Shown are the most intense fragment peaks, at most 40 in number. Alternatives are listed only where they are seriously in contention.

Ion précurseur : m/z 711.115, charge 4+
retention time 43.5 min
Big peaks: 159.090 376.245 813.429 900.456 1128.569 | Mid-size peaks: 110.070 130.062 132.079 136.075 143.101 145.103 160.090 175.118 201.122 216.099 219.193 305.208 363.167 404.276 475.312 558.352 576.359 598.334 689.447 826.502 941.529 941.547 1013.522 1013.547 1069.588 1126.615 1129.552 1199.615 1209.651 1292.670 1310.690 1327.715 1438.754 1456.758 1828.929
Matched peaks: 175.12 -> y1; 598.33 -> y4; 813.43 -> y6; 900.46 -> y7; 1013.55 -> y8; 1128.57 -> y9; 1199.62 -> y10; 376.25 -> b1; 475.31 -> b2; 576.36 -> b3; 689.45 -> b4; 826.50 -> b5; 941.53 -> b6; 1069.59 -> b7; 1126.62 -> b8; 1456.76 -> b11; 1828.93 -> b14; 558.35 -> b3-H2O; 1209.65 -> b9-H2O; 1310.69 -> b10-H2O; 1438.75 -> b11-H2O; 201.12 -> int VT; 216.10 -> int SQ; 363.17 -> int SQF; 110.07 -> H immonium; 136.08 -> Y immonium; 159.09 -> W immonium
Top hit: (+304.21)-AVTLHDQGTTQWADLSSQFYLR
Estimated probability: 0.99
Alternative assignments: n/a
Modifications: an iTRAQ 8-plex tag on the N-terminus
Share of listed intensity explained: 79%
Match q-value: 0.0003
From protein: Ubiquitin-like modifier-activating enzyme 1 (Uba1, Q02053)
Residues: 98-119
Organism: Mus musculus
Observed mass: 2840.431 Da

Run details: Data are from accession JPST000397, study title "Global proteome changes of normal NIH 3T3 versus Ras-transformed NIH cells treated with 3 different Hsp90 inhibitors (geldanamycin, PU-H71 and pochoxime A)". The biological source of the sample is Mus musculus. Sample conditions: material: cultured fibroblast cells; time: 24 h treatment; medium: DMEM with 10% fetal bovine serum; mixed in run: normal NIH-3T3 and Ras-transformed NIH-3T3 cells treated with vehicle (DMSO), geldanamycin, PU-H71 or pochoxime A. The proteins underwent trypsin digestion. Measurements were performed with TripleTOF 5600 as the instrument.